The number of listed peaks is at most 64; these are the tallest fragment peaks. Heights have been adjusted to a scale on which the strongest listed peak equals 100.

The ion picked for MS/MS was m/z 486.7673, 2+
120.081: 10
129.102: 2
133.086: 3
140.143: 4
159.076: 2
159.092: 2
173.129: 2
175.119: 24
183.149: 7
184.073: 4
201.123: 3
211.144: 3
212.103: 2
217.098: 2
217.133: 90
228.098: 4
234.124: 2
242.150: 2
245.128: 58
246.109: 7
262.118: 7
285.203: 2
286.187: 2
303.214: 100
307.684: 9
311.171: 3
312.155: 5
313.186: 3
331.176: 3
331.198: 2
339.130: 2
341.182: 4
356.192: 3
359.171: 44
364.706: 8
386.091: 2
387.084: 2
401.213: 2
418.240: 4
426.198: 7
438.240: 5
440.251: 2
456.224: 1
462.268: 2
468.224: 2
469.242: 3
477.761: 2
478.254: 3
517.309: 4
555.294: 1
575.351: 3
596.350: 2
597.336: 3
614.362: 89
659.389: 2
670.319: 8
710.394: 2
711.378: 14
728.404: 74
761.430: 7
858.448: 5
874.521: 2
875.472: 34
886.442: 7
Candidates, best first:
1. PFNPVDKR (high, 99%)
Calculated monoisotopic mass: 971.5189 Da
Cleavage: one end was not made by the enzyme
Labelled peaks:
- imm F, 120.081
- y(1), 175.119
- internal NP, 212.103
- a(2), 217.133
- internal FN-CO, 234.124
- b(2), 245.128
- internal FN, 262.118
- y(2)-H2O, 285.203
- y(2)-NH3, 286.187
- y(2), 303.214
- y(5)(2+), 307.684
- internal NPV, 311.171
- internal PVD, 312.155
- a(3), 331.176
- y(6)-NH3(2+), 356.192
- b(3), 359.171
- y(6)(2+), 364.706
- y(3)-NH3, 401.213
- y(3), 418.240
- internal NPVD, 426.198
- y(7)(2+), 438.240
- internal PVDK, 440.251
- b(4), 456.224
- precursor-H2O(2+), 477.761
- precursor-NH3(2+), 478.254
- y(4), 517.309
- b(5), 555.294
- y(5)-H2O, 596.350
- y(5)-NH3, 597.336
- y(5), 614.362
- b(6), 670.319
- y(6)-H2O, 710.394
- y(6)-NH3, 711.378
- y(6), 728.404
- y(7)-NH3, 858.448
- y(7), 875.472

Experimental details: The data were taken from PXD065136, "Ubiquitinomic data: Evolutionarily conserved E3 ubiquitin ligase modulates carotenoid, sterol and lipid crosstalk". The sample was taken from Phaffia rhodozyma. The enzyme used for digestion was trypsin. The peptide ions were fragmented by HCD; the mass spectrometer was Q Exactive HF-X.